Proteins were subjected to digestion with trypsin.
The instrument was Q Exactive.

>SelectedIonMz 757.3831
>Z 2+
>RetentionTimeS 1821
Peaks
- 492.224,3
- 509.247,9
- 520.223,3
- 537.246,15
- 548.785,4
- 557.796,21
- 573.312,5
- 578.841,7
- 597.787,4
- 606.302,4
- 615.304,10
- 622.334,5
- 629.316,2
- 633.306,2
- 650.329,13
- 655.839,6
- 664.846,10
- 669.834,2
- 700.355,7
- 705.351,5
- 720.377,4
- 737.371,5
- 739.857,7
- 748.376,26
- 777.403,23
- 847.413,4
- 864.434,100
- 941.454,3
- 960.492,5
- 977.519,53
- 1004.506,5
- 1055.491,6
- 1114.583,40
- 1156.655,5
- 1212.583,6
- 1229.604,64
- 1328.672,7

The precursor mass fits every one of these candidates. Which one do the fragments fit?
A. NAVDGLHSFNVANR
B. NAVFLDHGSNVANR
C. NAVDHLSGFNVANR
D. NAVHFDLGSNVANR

C

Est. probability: 0.99
Peaks accounted for:
- 573.312: y5
- 720.377: y6
- 777.403: y7
- 864.434: y8
- 977.519: y9
- 1114.583: y10
- 557.796: y10^2
- 1229.604: y11
- 615.304: y11^2
- 1328.672: y12
- 664.846: y12^2
- 700.355: y13^2
- 537.246: b5
- 650.329: b6
- 737.371: b7
- 941.454: b9
- 1055.491: b10
- 847.413: y8-17
- 960.492: y9-17
- 548.785: y10-18^2
- 1212.583: y11-17
- 606.302: y11-18^2
- 655.839: y12-18^2
- 520.223: b5-17
- 633.306: b6-17
- 509.247: a5
- 622.334: a6
- 748.376: prec-18^2